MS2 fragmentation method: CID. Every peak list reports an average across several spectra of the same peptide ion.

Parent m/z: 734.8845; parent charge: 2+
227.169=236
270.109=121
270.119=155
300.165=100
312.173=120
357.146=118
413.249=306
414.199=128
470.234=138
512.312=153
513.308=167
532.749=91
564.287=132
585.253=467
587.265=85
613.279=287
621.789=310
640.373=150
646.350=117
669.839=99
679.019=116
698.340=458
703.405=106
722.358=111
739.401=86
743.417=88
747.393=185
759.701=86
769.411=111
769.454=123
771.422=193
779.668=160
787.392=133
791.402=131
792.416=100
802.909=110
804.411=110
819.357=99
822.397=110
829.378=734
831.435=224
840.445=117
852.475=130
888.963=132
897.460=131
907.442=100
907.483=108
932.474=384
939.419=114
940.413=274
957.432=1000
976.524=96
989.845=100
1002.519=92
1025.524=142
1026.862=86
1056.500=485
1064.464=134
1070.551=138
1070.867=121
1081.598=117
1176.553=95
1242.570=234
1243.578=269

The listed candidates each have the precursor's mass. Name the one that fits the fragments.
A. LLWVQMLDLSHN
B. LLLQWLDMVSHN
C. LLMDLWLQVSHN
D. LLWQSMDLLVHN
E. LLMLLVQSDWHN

Answer: A

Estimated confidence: confident
Peaks accounted for:
  227.169 b2
  270.119 y2
  300.165 LW internal
  357.146 y3
  413.249 b3
  470.234 y4
  512.312 b4
  585.253 y5
  613.279 y10-NH3^2+
  621.789 y10^2+
  640.373 b5
  698.340 y6
  743.417 a6
  771.422 b6
  829.378 y7
  939.419 y8-H2O
  940.413 y8-NH3
  957.432 y8
  1056.500 y9
  1242.570 y10
  1243.578 y10 isotope